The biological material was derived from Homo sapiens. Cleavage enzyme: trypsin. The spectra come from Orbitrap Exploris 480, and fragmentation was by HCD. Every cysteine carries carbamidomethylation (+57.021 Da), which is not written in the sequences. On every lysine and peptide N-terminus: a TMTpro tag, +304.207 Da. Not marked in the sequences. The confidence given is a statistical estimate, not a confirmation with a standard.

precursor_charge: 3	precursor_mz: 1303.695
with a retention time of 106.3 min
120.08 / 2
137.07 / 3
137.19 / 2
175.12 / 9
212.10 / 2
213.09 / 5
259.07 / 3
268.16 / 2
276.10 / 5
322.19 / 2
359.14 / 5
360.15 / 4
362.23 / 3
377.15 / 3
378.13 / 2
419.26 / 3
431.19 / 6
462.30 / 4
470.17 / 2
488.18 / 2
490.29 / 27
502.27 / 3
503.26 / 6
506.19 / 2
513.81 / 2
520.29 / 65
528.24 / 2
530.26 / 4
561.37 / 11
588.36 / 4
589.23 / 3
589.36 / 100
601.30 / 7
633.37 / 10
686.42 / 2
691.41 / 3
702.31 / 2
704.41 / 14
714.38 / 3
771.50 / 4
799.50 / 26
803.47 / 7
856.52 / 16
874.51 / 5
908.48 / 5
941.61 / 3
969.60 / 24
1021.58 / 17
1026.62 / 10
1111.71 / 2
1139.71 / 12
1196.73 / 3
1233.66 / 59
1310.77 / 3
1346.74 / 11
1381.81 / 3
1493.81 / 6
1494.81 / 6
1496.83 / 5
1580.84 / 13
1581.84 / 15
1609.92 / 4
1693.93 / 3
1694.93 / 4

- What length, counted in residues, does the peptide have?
  35 residues in total.

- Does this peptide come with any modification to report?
  Yes, this peptide carries oxidation on M18.

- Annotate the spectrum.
  * 589.36 = b4+
* 520.29 = y4+
* 1233.66 = y11+
* 490.29 = b3+
* 799.50 = b6+
* 969.60 = b8+
* 1021.58 = y9+
* 856.52 = b7+
* 1581.84 = y14+ isotope
* 704.41 = y6+
* 1580.84 = y14+
* 1139.71 = b10+
* 1346.74 = y12+
* 561.37 = a4+
* 633.37 = y5+
* 1026.62 = b9+
* 175.12 = y1+
* 601.30 = int(PDFAVA)
* 803.47 = y7+
* 503.26 = y4-NH3+
* 1494.81 = y13+ isotope
* 1493.81 = y13+
* 431.19 = int(PDFA)
* 874.51 = y8+
* 359.14 = int(M[Oxidation]QT-H2O)
* 1496.83 = b14+
* 276.10 = int(M[Oxidation]Q)
* 213.09 = int(PD)
* 360.15 = int(PDF)
* 530.26 = int(PDFAV)
* 462.30 = a3+
* 1609.92 = b15+
* 1694.93 = y15+ isotope
* 771.50 = a6+
* 1310.77 = b12+
* 941.61 = a8+
* 1381.81 = b13+
* 362.23 = b1+
* 1693.93 = y15+
* 419.26 = b2+
* 377.15 = int(M[Oxidation]QT)
* 1196.73 = b11+
* 502.27 = y4-H2O+
* 506.19 = int(TEM[Oxidation]Q)
* 686.42 = b5+
* 322.19 = y2+
* 268.16 = int(AVP)
* 120.08 = F immonium
* 378.13 = int(TEM[Oxidation])
* 1111.71 = a10+

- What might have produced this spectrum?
  GGAVPIGIGIGNADITEM[Oxidation]QTISFIPDFAVAIPTFR (0.99)

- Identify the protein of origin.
  Collagen alpha-3(VI) chain (COL6A3, P12111), residues 1158 to 1192.

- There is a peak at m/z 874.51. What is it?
  The peak at m/z 874.51 is assigned to y8+, which represents the last 8 residues (AVAIPTFR), charge 1+.